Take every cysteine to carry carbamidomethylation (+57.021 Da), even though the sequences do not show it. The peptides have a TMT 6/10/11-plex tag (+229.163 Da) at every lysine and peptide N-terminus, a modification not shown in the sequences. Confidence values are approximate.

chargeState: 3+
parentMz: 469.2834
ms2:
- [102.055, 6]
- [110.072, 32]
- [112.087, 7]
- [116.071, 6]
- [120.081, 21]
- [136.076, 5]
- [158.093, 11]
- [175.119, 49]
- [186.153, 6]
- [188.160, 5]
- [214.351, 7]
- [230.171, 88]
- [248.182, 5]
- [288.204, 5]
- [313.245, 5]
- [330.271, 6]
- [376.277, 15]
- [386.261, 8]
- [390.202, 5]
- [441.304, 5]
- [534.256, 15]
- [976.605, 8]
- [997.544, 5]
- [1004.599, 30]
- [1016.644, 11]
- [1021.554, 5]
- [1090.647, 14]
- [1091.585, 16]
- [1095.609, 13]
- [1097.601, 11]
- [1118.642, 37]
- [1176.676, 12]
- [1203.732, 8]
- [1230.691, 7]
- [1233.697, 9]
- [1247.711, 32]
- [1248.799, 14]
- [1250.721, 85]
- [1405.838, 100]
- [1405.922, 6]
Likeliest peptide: CGSLKNIR
Conf.: very high, 99%
Chemical formula: C54[13C]8H110N16[15N]2O16S; Error: +0.5 ppm; Intensity explained: 52%; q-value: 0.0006; Organism: Homo sapiens; Neutral mass: 1404.828 Da; Order taken from the database: G2-S3, L4-K5
Peak labels:
1405.838  prec
230.171  tag ion
175.119  y1
1118.642  b6
1004.599  b5
534.256  b3
1090.647  a6
1016.644  y7
158.093  y1-17
976.605  a5
112.087  imm R-17
288.204  y2
390.202  b1

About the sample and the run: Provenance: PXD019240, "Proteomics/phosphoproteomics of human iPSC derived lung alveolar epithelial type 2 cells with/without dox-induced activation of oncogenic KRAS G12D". Species sampled: Homo sapiens. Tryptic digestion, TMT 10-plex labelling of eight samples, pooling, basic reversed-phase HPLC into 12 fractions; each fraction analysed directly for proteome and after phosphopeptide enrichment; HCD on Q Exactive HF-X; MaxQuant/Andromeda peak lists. The sample: strain: iPSC line with NKX2-1 GFP and SFTPC tdTomato reporters; material: iPSC-derived alveolar epithelial type 2 cells; genotype: doxycycline-inducible KRAS G12D in AAVS1; extract: whole proteome; tmt mix: doxycycline vs vehicle. Digested with trypsin. Instrument: Q Exactive HF-X. Fragments with a clear isotope pattern were recalculated as singly charged ions.